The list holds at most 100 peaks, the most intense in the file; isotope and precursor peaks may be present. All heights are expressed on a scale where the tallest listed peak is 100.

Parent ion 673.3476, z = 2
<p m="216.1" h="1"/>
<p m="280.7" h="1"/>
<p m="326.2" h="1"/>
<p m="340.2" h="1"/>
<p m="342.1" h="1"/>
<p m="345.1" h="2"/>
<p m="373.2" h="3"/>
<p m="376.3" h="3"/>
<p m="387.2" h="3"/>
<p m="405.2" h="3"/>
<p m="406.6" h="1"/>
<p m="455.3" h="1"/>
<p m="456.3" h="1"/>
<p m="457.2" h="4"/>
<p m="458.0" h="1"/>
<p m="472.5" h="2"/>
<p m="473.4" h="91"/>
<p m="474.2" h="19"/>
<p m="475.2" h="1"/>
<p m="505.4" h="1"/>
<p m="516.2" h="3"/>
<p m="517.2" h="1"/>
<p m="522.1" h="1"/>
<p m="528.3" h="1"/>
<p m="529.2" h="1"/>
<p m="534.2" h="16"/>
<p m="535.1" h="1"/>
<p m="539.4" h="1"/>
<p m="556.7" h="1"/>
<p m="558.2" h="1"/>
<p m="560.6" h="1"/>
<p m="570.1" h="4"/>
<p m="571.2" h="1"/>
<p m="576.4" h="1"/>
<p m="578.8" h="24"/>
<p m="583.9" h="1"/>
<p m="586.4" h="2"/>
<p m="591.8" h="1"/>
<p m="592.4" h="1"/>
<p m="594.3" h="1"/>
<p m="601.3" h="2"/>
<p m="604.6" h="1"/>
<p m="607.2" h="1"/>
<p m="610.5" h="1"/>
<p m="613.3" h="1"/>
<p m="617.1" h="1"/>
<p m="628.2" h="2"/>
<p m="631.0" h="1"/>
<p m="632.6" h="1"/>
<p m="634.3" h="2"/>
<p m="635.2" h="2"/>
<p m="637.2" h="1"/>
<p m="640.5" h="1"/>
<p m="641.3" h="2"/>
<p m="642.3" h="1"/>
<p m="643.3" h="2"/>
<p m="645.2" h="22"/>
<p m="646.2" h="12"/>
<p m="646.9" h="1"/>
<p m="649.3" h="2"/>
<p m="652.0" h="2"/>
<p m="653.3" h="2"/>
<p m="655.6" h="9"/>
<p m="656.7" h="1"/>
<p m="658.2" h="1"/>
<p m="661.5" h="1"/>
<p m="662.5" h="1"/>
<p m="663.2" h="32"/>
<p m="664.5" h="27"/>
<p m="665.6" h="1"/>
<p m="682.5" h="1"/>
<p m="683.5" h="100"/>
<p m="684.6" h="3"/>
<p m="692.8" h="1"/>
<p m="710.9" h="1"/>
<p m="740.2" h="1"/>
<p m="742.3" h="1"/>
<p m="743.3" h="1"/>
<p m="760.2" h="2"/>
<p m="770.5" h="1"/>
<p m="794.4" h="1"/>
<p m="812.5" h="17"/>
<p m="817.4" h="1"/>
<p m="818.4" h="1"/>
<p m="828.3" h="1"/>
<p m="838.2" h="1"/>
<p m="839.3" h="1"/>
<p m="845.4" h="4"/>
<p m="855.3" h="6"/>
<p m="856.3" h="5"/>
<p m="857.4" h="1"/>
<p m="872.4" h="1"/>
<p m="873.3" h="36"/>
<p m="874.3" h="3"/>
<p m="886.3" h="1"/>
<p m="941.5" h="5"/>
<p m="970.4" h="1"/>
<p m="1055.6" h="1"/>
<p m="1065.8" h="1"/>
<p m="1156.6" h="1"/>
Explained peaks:
ion	m/z
y1	376.3
y2	473.4
y4	683.5
y5	812.5
y6	941.5
y8(2+)	578.8
b3	405.2
b4	534.2
b5	663.2
b7	873.3
b3-H2O	387.2
b4-H2O	516.2
b5-H2O	645.2
b7-H2O	855.3
a7	845.4
precursor-H2O(2+)	664.5
y2+i	474.2
b4+i	535.1
y4+i	684.6
b7+i	874.3
Proposed sequence: (+42.01)-M(+15.99)TNEEPLPK(+229.16)
Estimated confidence: 99%
Molecular formula: C55[13C]4H97N12[15N]O20S | Explained intensity: 80% | Backbone bonds with an ion: 6 of 8 | Protein match: Pre-mRNA-splicing regulator WTAP (WTAP, Q15007) | Residues: 1-9 | Species: Homo sapiens | Measured neutral mass: 1344.681 Da | Order taken from the database: T2-N3, P6-L7

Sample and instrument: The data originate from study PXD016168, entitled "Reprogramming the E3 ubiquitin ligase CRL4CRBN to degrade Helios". Organism: Homo sapiens. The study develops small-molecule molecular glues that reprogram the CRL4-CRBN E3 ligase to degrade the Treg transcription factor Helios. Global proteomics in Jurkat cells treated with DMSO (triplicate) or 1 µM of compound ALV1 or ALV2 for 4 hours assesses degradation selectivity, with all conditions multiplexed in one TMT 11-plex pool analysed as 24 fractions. Sample conditions: run type: fraction series; strain: Jurkat; material: cells; health: T-cell acute lymphoblastic leukemia cell line; time: 4 hours; tmt channels: vehicle (DMSO) x3, ALV1 1 µM, ALV2 1 µM; fraction: 4. The protein sample was treated with trypsin for digestion. Acquired on Orbitrap Fusion Lumos with CID. Low-resolution MS/MS; allow 0.5 m/z on fragment masses.